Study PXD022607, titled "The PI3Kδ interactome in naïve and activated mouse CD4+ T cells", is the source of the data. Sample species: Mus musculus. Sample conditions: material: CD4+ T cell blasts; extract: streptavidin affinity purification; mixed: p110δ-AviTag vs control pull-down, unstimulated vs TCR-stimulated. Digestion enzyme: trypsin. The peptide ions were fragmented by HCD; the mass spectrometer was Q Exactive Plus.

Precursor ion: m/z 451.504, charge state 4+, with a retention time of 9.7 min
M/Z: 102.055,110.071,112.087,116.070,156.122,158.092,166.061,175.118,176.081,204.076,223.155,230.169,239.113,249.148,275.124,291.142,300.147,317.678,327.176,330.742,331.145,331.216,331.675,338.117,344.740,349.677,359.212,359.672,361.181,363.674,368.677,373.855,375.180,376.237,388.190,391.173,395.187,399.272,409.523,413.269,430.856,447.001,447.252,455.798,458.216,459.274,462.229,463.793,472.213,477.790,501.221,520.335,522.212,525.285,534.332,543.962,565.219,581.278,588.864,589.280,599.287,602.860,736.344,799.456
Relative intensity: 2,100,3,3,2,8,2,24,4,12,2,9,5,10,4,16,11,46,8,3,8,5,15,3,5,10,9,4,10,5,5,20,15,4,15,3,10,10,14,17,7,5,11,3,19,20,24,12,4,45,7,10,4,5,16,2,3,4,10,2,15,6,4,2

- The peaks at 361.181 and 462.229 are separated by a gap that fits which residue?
  A difference of 101.048 is observed; it matches threonine (T), residue mass 101.048.

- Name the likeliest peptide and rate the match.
  [TMT6plex]-TK[TMT6plex]HEIHHTGER
Confidence: high, 99%

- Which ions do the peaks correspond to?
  {"y1+": 175.118, "y3+": 361.181, "y4+": 462.229, "y5+": 599.287, "y5++": 300.147, "y6+": 736.344, "y6++": 368.677, "b1+": 331.216, "b2++": 344.740, "b3++": 413.269, "b4++": 477.790, "b5++": 534.332, "b6++": 602.860, "y1-NH3+": 158.092, "y5-H2O+": 581.278, "y5-H2O++": 291.142, "y6-H2O++": 359.672, "precursor-H2O++++": 447.001, "precursor-NH3++++": 447.252, "HT internal": 239.113, "HH internal": 275.124, "immonium E": 102.055, "immonium H": 110.071, "immonium R-NH3": 112.087, "whole tag": 230.169}

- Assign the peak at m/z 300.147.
  The peak at m/z 300.147 is assigned to y5++, which represents the last 5 residues (HTGER), charge 2+.

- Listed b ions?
  b1, b2, b3, b4, b5 and b6.